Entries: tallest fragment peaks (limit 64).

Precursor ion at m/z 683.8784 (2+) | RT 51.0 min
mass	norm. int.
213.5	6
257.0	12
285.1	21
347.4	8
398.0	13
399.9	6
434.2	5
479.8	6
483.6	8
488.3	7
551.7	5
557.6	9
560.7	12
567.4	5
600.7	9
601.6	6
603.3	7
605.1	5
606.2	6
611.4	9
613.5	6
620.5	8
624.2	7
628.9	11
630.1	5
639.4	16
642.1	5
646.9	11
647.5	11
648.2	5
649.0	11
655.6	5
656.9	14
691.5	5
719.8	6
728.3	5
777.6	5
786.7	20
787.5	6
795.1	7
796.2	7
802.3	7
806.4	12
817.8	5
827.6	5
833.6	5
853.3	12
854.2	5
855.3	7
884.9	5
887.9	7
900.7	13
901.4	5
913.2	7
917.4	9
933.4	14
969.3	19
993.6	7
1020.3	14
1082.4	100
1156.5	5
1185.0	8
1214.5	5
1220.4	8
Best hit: [+57.0215]-NILYLQMSSLK
Confidence in the match: more likely than not, 70%
Other candidates: none in contention
Fragment annotation: 434.2 (y4) | 806.4 (y7 +LQM) | 969.3 (y8 +Y) | 1082.4 (y9 +L) | 285.1 (b2 +[+57.0215]-NI) | 398.0 (b3 +L) | 802.3 (b6 +YLQ) | 933.4 (b7 +M) | 1020.3 (b8 +S) | 1220.4 (b10 +SL) | 257.0 (a2) | 347.4 (y6^2 or y3)

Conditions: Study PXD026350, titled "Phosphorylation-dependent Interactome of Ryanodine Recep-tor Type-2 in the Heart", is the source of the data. The sample material stems from Mus musculus. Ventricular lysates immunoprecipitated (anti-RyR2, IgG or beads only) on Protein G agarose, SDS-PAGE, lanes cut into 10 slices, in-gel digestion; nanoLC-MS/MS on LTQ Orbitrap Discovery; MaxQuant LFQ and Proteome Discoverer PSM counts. Sample conditions: material: heart ventricle lysate. Proteolysis was carried out with trypsin. The instrument in this experiment was LTQ Orbitrap Discovery; ions were fragmented by CID. Fragments were measured at unit resolution, so match them within 0.5 m/z.